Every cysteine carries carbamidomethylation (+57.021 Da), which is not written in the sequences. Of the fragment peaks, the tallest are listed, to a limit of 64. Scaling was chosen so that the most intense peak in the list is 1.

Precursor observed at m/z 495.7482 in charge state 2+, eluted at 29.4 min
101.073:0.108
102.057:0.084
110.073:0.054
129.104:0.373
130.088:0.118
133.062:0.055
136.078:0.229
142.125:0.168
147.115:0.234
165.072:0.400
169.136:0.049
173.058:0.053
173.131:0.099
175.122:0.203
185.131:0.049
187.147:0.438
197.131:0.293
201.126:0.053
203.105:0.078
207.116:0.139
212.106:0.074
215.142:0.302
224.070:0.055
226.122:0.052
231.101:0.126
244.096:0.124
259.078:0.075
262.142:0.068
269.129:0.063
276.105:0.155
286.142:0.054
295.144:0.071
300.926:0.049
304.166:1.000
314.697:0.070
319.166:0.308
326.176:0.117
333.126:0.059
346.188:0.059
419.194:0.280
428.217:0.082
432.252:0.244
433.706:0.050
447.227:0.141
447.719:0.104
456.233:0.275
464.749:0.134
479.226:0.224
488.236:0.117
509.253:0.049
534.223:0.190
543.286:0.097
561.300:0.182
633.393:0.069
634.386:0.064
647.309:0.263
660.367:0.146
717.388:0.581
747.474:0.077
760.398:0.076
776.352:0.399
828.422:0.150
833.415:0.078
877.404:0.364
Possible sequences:
1. ITEIDN[+0.9840]ER: almost certain, 99%
Modifications: deamidation on N6
Chemical formula: C40H67N11O18
Precursor error: +15.4 ppm
Matched intensity: 37%
Bonds covered: 7 of 7
Protein: Transcription termination/antitermination protein NusG (nusG, A0AAW9JSK5)
Protein positions: 149-156
Precursor neutral mass: 989.482 Da
Peak annotations: 175.12 y1, 304.17 y2, 419.19 y3, 534.22 y4, 647.31 y5, 776.35 y6, 877.40 y7, 215.14 b2, 197.13 b2-H2O, 326.18 b3-H2O, 187.15 a2, 102.06 E immonium

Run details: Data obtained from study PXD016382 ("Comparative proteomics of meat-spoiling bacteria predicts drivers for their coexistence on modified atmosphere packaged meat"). Conditions of this sample: material: bacterial cells; medium: meat simulation medium; time: exponential growth phase. The protease used was trypsin. Fragmentation by HCD; spectra measured on Q Exactive HF-X.